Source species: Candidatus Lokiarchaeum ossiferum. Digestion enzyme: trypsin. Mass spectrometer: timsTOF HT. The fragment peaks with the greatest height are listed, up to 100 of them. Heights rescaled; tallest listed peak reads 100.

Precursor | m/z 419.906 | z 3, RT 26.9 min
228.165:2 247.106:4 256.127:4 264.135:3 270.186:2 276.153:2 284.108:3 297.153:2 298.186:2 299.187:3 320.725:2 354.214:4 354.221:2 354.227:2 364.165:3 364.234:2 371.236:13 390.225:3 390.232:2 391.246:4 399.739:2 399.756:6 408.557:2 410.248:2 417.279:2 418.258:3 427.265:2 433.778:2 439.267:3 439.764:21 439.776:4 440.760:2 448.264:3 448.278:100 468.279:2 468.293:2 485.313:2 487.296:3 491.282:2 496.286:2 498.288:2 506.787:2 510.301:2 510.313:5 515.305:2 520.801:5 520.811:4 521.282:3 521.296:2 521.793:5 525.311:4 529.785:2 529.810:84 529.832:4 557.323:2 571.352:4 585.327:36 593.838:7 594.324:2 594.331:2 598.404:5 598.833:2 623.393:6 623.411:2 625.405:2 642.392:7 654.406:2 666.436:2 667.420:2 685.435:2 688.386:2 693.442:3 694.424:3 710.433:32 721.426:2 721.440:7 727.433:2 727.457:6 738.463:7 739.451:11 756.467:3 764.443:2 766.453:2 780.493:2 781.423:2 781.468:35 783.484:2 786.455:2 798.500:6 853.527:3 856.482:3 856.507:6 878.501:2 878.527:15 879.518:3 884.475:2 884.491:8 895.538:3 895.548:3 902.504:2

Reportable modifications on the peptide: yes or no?
None to report.

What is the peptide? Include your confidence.
AQYPASIRPVR, probability 0.99

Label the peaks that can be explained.
y8^2 448.278 | y9^2 529.810 | y10-17^2 585.327 | y7-17 781.468 | y6-17 710.433 | y8-17^2 439.764 | y8-17 878.527 | y3 371.236 | y10^2 593.838 | y7^2 399.756 | y5-17 623.393 | y6 727.457 | y7 798.500 | y9-18^2 520.801 | y4-17 510.313 | internal-PASIR 525.311 | internal-PAS 256.127 | y3-17 354.214 | y8^3 299.187 | y8-18^2 439.267 | y8 895.548 | y6^2 364.234 | y9-17^2 521.296 | y7-18 780.493